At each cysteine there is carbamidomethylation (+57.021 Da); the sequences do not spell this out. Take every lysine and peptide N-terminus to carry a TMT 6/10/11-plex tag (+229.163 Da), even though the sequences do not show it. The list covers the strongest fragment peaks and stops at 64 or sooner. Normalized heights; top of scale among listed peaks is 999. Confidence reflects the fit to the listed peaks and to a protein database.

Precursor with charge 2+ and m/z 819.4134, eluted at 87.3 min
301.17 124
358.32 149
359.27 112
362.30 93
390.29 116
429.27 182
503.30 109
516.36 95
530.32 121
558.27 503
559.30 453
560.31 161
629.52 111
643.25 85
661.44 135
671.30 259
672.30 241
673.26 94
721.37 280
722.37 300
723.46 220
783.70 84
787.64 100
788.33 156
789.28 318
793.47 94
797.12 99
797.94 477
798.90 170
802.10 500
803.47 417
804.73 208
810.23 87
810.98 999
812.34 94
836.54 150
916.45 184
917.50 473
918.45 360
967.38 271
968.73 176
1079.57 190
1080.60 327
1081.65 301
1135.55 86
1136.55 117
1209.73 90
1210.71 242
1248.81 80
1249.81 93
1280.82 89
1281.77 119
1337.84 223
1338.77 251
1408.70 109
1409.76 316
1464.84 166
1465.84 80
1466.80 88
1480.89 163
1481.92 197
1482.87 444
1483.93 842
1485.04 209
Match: AGAEIMN[+0.9840]PTGSGFR
Assignment confidence: good, 90%
Modified residues: deamidation on N7; Formula: C67[13C]4H113N18[15N]O23S; Error: +2.5 ppm; Share of listed intensity explained: 24%; Cleavages seen: 7 of 13; Source protein: urocanate hydratase (PAPYR_5116, A0ABQ8UQS3); Protein positions: 412-425; Observed mass: 1636.812 Da; Residues the ladder does not order: P8-R14
Peaks accounted for:
301.17 124 b1
358.32 149 b2
359.27 112 unknown
362.30 93 unknown
390.29 116 unknown
429.27 182 b3
503.30 109 unknown
516.36 95 unknown
530.32 121 a4
558.27 503 b4
559.30 453 unknown
560.31 161 unknown
629.52 111 unknown
643.25 85 a5
661.44 135 unknown
671.30 259 b5
672.30 241 unknown
673.26 94 unknown
721.37 280 y7
722.37 300 unknown
723.46 220 unknown
783.70 84 unknown
787.64 100 unknown
788.33 156 unknown
789.28 318 unknown
793.47 94 unknown
797.12 99 unknown
797.94 477 unknown
798.90 170 unknown
802.10 500 unknown
803.47 417 unknown
804.73 208 unknown
810.23 87 parent-H2O++
810.98 999 unknown
812.34 94 unknown
836.54 150 y8
916.45 184 unknown
917.50 473 b7
918.45 360 unknown
967.38 271 y9
968.73 176 unknown
1079.57 190 unknown
1080.60 327 y10
1081.65 301 unknown
1135.55 86 unknown
1136.55 117 unknown
1209.73 90 y11
1210.71 242 unknown
1248.81 80 unknown
1249.81 93 unknown
1280.82 89 y12
1281.77 119 unknown
1337.84 223 y13
1338.77 251 unknown
1408.70 109 unknown
1409.76 316 unknown
1464.84 166 unknown
1465.84 80 unknown
1466.80 88 unknown
1480.89 163 unknown
1481.92 197 unknown
1482.87 444 unknown
1483.93 842 unknown
1485.04 209 unknown

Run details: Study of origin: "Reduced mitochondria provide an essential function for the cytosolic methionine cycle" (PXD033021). Biological source: Paratrimastix pyriformis. Proteolysis: trypsin. Tandem mass spectra were obtained on Orbitrap Fusion by means of CID fragmentation. Fragment masses are of low resolution, good to about 0.5 m/z.